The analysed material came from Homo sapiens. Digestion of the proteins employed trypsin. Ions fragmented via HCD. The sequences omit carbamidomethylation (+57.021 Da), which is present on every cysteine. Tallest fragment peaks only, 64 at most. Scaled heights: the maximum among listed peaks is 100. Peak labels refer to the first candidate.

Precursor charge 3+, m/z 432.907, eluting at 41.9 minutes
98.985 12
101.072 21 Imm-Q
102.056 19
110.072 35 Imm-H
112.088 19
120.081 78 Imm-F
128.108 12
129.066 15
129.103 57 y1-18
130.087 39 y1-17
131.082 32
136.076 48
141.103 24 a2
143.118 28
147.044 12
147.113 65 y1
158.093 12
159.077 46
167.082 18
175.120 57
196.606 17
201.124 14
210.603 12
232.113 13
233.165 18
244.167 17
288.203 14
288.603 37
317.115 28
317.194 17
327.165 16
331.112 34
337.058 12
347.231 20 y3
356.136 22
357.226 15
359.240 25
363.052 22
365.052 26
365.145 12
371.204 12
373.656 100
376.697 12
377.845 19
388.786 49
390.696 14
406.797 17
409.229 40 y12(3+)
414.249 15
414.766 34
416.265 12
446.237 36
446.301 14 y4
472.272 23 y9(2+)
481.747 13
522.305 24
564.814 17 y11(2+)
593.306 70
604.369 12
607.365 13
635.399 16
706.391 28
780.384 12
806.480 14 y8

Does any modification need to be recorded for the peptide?
No modifications to list.

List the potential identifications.
APGQHGGFVVTVK, firm, 99%